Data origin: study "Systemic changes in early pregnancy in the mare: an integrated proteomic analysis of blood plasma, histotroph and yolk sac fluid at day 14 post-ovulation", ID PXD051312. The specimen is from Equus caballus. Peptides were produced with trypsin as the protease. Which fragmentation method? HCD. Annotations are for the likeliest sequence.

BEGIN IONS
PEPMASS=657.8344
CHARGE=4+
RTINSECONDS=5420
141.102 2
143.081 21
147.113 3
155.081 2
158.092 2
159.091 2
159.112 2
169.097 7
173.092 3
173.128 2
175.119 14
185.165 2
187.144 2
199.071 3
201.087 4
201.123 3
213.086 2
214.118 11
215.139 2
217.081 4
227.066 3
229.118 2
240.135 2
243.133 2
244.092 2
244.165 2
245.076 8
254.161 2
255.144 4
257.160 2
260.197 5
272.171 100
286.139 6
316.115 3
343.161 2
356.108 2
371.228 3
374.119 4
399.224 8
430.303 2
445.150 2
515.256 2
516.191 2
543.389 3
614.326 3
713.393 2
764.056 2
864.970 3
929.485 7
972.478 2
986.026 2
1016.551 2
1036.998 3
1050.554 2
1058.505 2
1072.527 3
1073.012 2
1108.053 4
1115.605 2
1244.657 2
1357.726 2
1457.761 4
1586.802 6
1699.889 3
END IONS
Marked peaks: b2 143.081, y1-NH3 158.092, AE-CO internal 173.092, y1 175.119, ES-H2O internal 199.071, AE internal 201.087, VE-CO internal 201.123, DP internal 213.086, b3 214.118, EI-CO internal 215.139, ES internal 217.081, ED-H2O internal 227.066, VE internal 229.118, EI internal 243.133, QD internal 244.092, ED internal 245.076, y2-H2O 254.161, y2-NH3 255.144, y2 272.171, AED internal 316.115, VQD internal 343.161, EDE-H2O internal 356.108, EDE internal 374.119, y4 515.256, y5 614.326, y6 713.393, y15^2 864.970, y17^2 986.026, y18^2 1050.554, y9 1058.505, y19^2 1108.053
Sequence: AAAAEDEIETSVRKVESEVVQDPR - 0.99
Modified residues: none
Share of listed intensity explained: 69%
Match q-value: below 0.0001
Source protein: Polymeric immunoglobulin receptor (PIGR, A0A9L0T780)
Protein positions: 679-702
Protein's organism: Equus caballus
Observed mass: 2627.308 Da
Order taken from the database: A4-E5, I8-E9, T10-V15, E16-E18, Q21-D22